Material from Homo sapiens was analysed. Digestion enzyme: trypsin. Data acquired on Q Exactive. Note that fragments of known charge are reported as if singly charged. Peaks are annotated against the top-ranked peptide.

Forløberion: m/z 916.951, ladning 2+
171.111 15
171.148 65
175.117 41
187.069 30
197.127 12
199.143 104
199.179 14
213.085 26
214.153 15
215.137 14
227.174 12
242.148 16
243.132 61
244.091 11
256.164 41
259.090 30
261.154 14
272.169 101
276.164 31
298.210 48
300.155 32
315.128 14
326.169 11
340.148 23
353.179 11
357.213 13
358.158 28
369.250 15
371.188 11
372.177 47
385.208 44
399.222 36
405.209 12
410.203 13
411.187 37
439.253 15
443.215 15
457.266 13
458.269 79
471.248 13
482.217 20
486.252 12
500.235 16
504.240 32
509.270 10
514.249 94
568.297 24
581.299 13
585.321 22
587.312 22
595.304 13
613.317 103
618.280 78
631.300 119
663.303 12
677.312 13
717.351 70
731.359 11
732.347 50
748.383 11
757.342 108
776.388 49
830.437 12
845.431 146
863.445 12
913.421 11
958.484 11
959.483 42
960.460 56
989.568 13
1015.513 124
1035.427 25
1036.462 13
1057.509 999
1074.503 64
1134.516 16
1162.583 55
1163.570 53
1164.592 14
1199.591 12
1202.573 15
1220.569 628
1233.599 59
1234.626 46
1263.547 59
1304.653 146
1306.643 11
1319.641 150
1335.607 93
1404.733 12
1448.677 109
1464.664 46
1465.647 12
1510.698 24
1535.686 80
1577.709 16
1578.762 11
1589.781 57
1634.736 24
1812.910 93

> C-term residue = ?
Arginine, symbol R.

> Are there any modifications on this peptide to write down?
The answer is no.

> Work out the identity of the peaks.
y(1) (175.117), internal-LT-H2O (197.127), internal-PD (213.085), internal-LT (215.137), internal-LE (243.132), b(3) (256.164), internal-EE (259.090), y(2) (276.164), internal-PDL (326.169), internal-EEV-H2O (340.148), a(4) (357.213), internal-EEV (358.158), internal-LEE (372.177), b(4) (385.208), y(3) (405.209), a(5) (486.252), b(5) (514.249), a(6) (585.321), b(6)-H2O (595.304), b(6) (613.317), y(5) (631.300), y(6) (732.347), a(7) (748.383), b(7) (776.388), y(7) (845.431), y(8) (960.460), y(9) (1057.509), b(11) (1202.573), y(10) (1220.569), y(11) (1319.641), y(12) (1448.677), y(13) (1577.709)

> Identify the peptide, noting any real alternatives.
AALEEVYPDLTPEETR 0.99